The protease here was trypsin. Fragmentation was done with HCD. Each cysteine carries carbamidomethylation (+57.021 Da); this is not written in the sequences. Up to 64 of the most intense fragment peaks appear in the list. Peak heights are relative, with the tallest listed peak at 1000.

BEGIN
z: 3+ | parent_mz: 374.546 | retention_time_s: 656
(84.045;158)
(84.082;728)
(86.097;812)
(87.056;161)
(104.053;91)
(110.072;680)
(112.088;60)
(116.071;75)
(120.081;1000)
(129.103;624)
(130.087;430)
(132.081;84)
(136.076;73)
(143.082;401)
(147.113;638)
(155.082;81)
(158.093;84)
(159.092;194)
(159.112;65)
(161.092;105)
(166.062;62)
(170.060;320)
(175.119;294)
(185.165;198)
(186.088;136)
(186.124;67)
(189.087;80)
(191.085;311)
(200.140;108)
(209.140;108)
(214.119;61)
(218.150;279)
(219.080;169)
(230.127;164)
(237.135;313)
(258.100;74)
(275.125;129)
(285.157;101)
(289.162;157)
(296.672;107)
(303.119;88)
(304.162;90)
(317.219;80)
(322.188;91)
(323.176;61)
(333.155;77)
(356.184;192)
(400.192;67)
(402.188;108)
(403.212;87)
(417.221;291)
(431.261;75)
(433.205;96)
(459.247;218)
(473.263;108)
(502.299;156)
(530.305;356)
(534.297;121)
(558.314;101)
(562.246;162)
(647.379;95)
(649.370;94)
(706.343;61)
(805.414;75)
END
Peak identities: 147.113 -> y1 +K; 218.150 -> y2 +A; 317.219 -> y3 +V; 159.112 -> y3^2; 431.261 -> y4 +N; 502.299 -> y5 +A; 649.370 -> y6 +F; 237.135 -> b2 +VH; 473.263 -> b4 +HV; 805.414 -> b7 +FAN; 403.212 -> b7^2; 129.103 -> y1-H2O; 130.087 -> y1-NH3; 200.140 -> y2-H2O; 356.184 -> b3-H2O; 209.140 -> a2; 285.157 -> internal ANV; 333.155 -> internal FAN; 84.082 -> immonium K-NH3; 87.056 -> immonium N; 110.072 -> immonium H; 120.081 -> immonium F
Likeliest peptide: VHHVFANVAK (prob. 0.99)
Modified residues: none | Elemental formula: C52H80N16O12 | Calculated mass: 1120.6142 Da | Observed mass: 1120.616 Da | Residues the ladder does not order: V1-H2, H3-V4